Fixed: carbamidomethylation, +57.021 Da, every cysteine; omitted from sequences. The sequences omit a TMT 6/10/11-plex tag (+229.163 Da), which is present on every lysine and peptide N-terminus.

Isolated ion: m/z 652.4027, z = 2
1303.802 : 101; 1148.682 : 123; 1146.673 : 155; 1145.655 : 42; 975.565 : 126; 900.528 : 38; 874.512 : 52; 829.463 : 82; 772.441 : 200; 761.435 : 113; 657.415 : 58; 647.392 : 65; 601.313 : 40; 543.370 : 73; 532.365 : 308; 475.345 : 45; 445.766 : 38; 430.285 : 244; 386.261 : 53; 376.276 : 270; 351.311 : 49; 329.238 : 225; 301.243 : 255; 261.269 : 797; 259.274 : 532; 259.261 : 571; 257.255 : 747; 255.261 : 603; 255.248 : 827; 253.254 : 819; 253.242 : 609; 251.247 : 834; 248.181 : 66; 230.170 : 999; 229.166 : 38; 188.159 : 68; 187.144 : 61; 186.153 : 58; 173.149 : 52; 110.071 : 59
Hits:
1) VTINDGVK 0.99
Elemental formula: C52[13C]8H104N12[15N]2O17
Share of listed intensity explained: 31%
Bonds covered: 7 of 7
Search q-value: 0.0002
Protein: Histidine triad (HIT) family protein (MGAL_10B094417, A0A8B6C7Q3)
Residues: 96-103
Matched peaks: whole tag 230.170 | a1 301.243 | b1 329.238 | y1 376.276 | b2 430.285 | y2 475.345 | y3 532.365 | b3 543.370 | y4 647.392 | b4 657.415 | y5 761.435 | b5 772.441 | b6 829.463 | y6 874.512 | y7 975.565 | precursor 1303.802

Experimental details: The biological material was derived from Mytilus galloprovincialis. The protein sample was treated with trypsin for digestion. Source instrument: LTQ Orbitrap Elite.